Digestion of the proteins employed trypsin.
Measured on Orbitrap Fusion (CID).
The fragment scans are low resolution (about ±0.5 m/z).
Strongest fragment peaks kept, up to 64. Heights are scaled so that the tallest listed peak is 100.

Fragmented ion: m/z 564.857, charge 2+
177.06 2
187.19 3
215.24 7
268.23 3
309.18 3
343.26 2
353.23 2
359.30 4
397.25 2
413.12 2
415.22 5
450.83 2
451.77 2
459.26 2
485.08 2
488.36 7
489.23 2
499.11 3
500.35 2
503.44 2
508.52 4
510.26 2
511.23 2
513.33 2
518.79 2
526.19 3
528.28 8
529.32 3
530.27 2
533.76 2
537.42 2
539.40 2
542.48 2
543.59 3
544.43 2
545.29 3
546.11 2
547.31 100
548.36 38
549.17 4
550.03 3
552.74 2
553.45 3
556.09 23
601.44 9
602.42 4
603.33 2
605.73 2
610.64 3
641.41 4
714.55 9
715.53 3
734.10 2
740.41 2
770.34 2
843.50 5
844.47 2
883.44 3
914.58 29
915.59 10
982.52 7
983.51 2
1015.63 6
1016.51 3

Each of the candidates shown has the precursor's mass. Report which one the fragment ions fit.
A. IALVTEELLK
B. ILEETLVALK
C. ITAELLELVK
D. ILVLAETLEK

Select C (ITAELLELVK). b and y ions with a match: 4 for A, 6 for B, 15 for C and 6 for D.

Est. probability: 0.99
Fragment assignments: 914.58: y8; 556.09: precursor-H2O^2; 915.59: y8 13C; 714.55: y6; 601.44: y5; 528.28: b5; 488.36: y4; 982.52: b9; 215.24: b2; 1015.63: y9; 415.22: b4; 843.50: y7; 602.42: y5 13C; 641.41: b6; 508.52: y9^2; 359.30: y3; 529.32: b5 13C; 715.53: y6 13C; 883.44: b8; 1016.51: y9 13C; 268.23: b3-H2O; 187.19: a2; 397.25: b4-H2O; 844.47: y7 13C; 983.51: b9 13C; 489.23: y4 13C